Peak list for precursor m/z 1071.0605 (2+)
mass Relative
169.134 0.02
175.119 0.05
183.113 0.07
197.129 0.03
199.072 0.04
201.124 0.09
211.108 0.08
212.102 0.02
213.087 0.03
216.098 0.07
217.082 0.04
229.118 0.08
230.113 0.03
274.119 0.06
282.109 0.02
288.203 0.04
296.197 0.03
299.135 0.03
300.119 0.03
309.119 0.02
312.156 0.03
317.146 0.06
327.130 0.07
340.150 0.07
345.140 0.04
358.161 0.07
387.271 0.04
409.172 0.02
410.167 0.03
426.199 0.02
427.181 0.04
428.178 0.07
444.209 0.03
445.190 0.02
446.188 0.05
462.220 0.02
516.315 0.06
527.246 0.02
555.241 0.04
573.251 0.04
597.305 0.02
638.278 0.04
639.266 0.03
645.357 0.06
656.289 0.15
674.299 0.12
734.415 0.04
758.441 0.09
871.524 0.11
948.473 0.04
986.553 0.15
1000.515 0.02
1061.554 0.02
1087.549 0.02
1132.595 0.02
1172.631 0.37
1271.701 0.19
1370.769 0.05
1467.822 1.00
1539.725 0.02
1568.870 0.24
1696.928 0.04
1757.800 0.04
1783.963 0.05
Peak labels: y1 175.119; y2 288.203; y3 387.271; y4 516.315; y5 645.357; y6 758.441; y7 871.524; y8 986.553; y9 1172.631; y10 1271.701; y11 1370.769; y12 1467.822; y12++ 734.415; y13 1568.870; y14 1696.928; y15 1783.963; b2 229.118; b3 358.161; b4 445.190; b5 573.251; b6 674.299; b2-H2O 211.108; b3-H2O 340.150; b4-H2O 427.181; b5-H2O 555.241; b6-H2O 656.289; a2 201.124; internal PV-CO 169.134; internal PV 197.129; internal ES-H2O 199.072; internal QT-H2O 212.102; internal SQ 216.098; internal ES 217.082; internal QT 230.113; internal PVV 296.197; internal SQT-H2O 299.135; internal SQT 317.146; internal ESQ-H2O 327.130; internal ESQ 345.140; internal VESQ 444.209; internal ESQT 446.188; internal PVVWD 597.305
Rank 1: EVESQTPVVWDILEEVIR
Assignment confidence: 0.99
Chemical formula: C96H153N23O32
Mass error: +0.6 ppm
Protein: DNA-directed RNA polymerase subunit beta' (rpoC, Q0K607)
Position in protein: 401-418
Species: Cupriavidus necator
Measured neutral mass: 2140.106 Da
Order not fixed by the main ion series: E1-V2

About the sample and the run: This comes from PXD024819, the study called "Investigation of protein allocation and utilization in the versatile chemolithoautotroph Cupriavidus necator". The biological source of the sample is Cupriavidus necator H16. Experimental condition: strain: H16 (DSM 428); genome: GCA_000009285.2; material: whole cells; setting: chemostat steady state; medium: minimal medium, ammonium limitation (fructose carbon source); dilution rate: 0.25 per hour. The proteins had been digested by trypsin. Measured on Q Exactive HF (HCD).